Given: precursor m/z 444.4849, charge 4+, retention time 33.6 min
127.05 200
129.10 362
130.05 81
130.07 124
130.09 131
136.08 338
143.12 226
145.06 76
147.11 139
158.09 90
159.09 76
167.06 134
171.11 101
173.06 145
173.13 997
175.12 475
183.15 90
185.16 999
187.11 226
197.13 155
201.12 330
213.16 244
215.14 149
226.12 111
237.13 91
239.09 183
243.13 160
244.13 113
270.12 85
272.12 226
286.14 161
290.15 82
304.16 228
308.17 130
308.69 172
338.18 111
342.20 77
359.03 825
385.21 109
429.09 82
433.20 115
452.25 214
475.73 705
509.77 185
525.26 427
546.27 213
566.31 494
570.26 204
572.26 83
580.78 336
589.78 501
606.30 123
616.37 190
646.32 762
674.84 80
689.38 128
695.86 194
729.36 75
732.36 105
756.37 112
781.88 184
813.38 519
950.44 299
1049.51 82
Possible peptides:
  VLGDVIEVHGK[Carboxymethyl]HEER, likely
Labelled peaks: 175.12: y1, 304.16: y2, 433.20: y3, 570.26: y4, 756.37: y5, 813.38: y6, 950.44: y7, 475.73: y7^2, 1049.51: y8, 525.26: y8^2, 589.78: y9^2, 646.32: y10^2, 695.86: y11^2, 781.88: y13^2, 213.16: b2, 385.21: b4, 158.09: y1-17, 580.78: y9-18^2, 185.16: a2, 143.12: internal LG-28, 145.06: internal GD-28, 171.11: internal LG, 173.06: internal GD, 215.14: internal IE-28, 237.13: internal VH, 243.13: internal IE, 244.13: internal GK[Carboxymethyl], 272.12: internal GDV, 286.14: internal LGD, 342.20: internal VIE

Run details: The sample was taken from Homo sapiens. The peptides come from proteins digested with trypsin. MS/MS on Q Exactive, fragmentation by HCD.